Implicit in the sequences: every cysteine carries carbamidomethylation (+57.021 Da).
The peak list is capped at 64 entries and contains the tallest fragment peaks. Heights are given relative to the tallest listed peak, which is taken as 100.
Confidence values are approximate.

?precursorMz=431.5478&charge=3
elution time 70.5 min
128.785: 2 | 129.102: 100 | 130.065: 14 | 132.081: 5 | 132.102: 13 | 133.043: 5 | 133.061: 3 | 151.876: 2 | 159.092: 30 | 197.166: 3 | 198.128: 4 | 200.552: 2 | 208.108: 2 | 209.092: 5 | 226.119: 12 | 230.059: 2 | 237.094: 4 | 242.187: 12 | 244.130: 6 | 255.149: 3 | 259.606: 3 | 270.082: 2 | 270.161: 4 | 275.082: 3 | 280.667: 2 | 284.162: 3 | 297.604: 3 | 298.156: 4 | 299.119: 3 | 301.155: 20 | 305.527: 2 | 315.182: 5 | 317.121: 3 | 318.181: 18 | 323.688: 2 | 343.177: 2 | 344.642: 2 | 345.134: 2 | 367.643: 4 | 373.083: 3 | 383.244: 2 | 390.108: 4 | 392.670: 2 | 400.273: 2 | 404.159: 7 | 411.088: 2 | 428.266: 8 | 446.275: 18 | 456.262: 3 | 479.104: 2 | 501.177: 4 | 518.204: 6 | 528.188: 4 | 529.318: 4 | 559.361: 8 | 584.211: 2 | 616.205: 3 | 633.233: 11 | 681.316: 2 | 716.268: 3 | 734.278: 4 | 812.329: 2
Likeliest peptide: DKCNDTIKWL
Chance of being right: 99%
Modified residues: only the fixed ones | Chemical formula: C56H89N15O18S | Theoretical neutral mass: 1291.6231 Da | Precursor mass error: -1.2 ppm | Matched intensity: 41% | Bonds covered: 8 of 9 | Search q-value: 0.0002 | Order not shown by the fragments: D1-K2
Annotated peaks: {"132.10": "y1", "133.04": "immonium C(cam)", "159.09": "immonium W", "226.12": "b2-18", "244.13": "b2", "259.61": "b4^2", "317.12": "b5^2", "318.18": "y2", "367.64": "b6^2", "390.11": "internal-CND", "404.16": "b3", "428.27": "y3-18", "446.28": "y3", "501.18": "b4-17", "518.20": "b4", "529.32": "internal-TIKW", "559.36": "y4", "616.21": "b5-17", "633.23": "b5", "716.27": "b6-18", "734.28": "b6"}

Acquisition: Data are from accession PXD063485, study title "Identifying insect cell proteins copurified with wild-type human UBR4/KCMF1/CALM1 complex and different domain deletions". organism=Trichoplusia ni. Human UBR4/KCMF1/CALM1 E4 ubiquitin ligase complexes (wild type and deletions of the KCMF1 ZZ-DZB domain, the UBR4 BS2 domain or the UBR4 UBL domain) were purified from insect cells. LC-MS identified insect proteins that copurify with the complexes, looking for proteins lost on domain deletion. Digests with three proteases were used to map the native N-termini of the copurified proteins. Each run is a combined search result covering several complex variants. Experimental condition: strain: High Five cells; material: purified recombinant human UBR4/KCMF1/CALM1 complex with copurified insect proteins; extract: HisTrap affinity and size-exclusion purification. The digesting enzyme was Asp-N. The mass spectrometer used was Orbitrap Exploris 480, with HCD as the fragmentation method.